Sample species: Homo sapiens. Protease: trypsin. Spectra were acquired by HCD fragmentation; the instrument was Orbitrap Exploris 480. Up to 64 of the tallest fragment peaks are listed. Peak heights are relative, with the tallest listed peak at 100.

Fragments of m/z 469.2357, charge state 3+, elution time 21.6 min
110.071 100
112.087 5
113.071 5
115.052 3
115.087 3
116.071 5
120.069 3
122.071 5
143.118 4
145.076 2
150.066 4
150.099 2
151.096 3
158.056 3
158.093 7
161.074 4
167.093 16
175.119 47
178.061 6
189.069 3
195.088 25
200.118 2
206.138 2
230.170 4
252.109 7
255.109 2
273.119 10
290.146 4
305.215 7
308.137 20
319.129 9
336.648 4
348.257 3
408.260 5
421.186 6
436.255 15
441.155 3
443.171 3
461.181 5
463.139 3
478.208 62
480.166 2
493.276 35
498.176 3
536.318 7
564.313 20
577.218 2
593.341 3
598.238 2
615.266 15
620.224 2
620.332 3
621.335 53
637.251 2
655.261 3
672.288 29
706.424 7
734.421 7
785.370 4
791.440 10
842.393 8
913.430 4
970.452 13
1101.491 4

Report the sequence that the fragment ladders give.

For precursor m/z 469.2357 and charge 3+: neutral mass 1404.685 Da.

y series, read from the C-terminus, beginning at water plus a proton (19.018):
y1 175.119: +156.101 = R
y2 290.146: +115.027 = D
y3 421.186: +131.040 = M
y4 478.208: +57.022 = G
y5 615.266: +137.058 = H
y6 672.288: +57.022 = G
y7 785.370: +113.082 = L/I
y8 842.393: +57.023 = G
y9 913.430: +71.037 = A
y10 970.452: +57.022 = G
What is left from the last y ion to MH+: 435.24 = M with the terminal +304.21

The b ladder begins at 1.007 (a proton) and is read from the N-terminus:
b1 436.255: +435.248 = M with the terminal +304.21
b2 493.276: +57.021 = G
b3 564.313: +71.037 = A
b4 621.335: +57.022 = G
b5 734.421: +113.086 = L/I
b6 791.440: +57.019 = G

The peptide matched here is [+304.2071]-MGAGLGHGMDR; its mass is calculated as 1404.693 Da. Caveat: nothing in these steps tells L from I.

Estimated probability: 0.99
Annotation:
  110.071 imm(H)
  478.208 y4
  621.335 b4
  175.119 y1
  493.276 b2
  672.288 y6
  195.088 GH internal
  308.137 y5(2+)
  564.313 b3
  167.093 GH-28 internal
  436.255 b1
  615.266 y5
  970.452 y10
  273.119 y2-17
  791.440 b6
  842.393 y8
  305.215 cleaved tag
  706.424 a5
  252.109 GHG internal
  158.093 y1-17
  536.318 a3
  734.421 b5
  421.186 y3
  408.260 a1
  112.087 imm(R-17)
  461.181 y4-17
  336.648 y6(2+)
  290.146 y2
  161.074 GM-28 internal
  785.370 y7
  913.430 y9
  593.341 a4
  441.155 HGMD internal
  189.069 GM internal
  655.261 y6-17
  598.238 y5-17